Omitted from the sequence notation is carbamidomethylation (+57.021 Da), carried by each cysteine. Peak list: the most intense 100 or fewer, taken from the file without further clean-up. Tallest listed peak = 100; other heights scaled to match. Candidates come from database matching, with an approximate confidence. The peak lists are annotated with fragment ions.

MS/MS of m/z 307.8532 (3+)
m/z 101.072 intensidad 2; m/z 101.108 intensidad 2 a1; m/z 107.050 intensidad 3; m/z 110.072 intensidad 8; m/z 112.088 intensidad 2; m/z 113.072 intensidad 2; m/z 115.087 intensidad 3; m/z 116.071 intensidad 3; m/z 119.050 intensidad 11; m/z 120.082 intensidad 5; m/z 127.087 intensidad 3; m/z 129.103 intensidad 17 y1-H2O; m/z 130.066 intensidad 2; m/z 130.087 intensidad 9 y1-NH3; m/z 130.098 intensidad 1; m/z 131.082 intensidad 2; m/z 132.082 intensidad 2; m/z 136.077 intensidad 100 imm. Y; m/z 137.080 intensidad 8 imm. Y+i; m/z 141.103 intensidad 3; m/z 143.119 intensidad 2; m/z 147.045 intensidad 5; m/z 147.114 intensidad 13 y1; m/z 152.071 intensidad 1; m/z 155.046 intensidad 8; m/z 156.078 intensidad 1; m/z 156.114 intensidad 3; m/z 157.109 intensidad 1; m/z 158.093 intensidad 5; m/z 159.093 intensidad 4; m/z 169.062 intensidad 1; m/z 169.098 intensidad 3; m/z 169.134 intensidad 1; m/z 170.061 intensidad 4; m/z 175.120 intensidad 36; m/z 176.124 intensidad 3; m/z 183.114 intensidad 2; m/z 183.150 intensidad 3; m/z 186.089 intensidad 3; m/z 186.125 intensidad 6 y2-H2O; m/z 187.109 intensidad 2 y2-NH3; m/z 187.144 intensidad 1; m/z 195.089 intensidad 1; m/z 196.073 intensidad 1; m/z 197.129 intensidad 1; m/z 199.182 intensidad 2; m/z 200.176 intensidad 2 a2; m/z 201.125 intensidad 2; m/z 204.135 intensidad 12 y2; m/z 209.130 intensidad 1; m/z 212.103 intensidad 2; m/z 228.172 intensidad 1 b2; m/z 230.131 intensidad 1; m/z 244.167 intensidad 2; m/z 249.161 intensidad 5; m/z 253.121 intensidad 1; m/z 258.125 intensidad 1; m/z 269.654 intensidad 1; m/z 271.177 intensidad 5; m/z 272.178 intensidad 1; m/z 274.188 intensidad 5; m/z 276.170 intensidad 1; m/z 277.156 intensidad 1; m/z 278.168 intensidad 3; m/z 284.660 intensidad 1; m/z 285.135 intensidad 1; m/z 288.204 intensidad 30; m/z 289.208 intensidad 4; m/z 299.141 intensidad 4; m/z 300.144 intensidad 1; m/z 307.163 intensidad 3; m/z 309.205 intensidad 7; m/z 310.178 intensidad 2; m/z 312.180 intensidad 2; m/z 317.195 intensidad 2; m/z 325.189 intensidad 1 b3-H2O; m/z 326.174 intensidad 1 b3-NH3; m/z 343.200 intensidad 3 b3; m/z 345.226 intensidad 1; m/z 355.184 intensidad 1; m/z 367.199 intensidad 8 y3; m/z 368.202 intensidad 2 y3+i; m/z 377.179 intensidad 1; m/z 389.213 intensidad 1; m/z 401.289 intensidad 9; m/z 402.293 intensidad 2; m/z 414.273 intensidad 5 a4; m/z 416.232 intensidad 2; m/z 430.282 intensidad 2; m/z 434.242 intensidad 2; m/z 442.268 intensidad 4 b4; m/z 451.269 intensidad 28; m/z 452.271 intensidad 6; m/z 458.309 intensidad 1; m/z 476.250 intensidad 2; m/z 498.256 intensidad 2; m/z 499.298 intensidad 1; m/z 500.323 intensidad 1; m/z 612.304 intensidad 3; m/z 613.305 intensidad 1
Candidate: KVDVIYGK
Est. probability: 99%
Theoretical neutral mass: 920.5331 Da
Explained intensity: 39%
Protein match: Mitochondrial 37S ribosomal protein MRPS35 (CAALFM_C205300CA, A0A1D8PHE0)
Protein positions: 256-263
Protein's organism: Candida albicans
Precursor neutral mass: 920.538 Da

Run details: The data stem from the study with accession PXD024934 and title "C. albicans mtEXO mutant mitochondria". The sample derives from Candida albicans. Recorded for this sample: material: isolated mitochondria; extract: FASP trypsin digest. The proteins underwent trypsin digestion. These are HCD spectra acquired on LTQ Orbitrap Elite.